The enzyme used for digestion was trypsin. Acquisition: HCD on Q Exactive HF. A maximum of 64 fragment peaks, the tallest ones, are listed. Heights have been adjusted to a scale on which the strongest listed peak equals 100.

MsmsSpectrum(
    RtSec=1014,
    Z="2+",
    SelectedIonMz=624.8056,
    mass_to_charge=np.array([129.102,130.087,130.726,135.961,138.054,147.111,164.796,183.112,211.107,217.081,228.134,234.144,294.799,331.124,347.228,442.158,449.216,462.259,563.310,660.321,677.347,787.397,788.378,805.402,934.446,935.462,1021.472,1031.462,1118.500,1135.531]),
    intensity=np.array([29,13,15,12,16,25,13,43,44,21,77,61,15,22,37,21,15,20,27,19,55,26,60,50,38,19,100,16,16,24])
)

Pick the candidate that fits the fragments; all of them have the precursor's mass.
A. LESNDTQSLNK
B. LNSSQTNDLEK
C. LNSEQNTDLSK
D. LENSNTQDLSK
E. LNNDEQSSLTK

Candidate C: LNSEQNTDLSK. Series b and y, matched ions: 3 for A, 5 for B, 11 for C, 6 for D and 4 for E.

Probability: 99%
Peak identities: 129.102 y1-H2O, 130.087 y1-NH3, 147.111 y1, 211.107 b2-NH3, 217.081 int. SE, 228.134 b2, 234.144 y2, 331.124 int. NSE, 347.228 y3, 462.259 y4, 563.310 y5, 660.321 y6-NH3, 677.347 y6, 787.397 y7-H2O, 788.378 y7-NH3, 805.402 y7, 934.446 y8, 1021.472 y9, 1118.500 y10-NH3, 1135.531 y10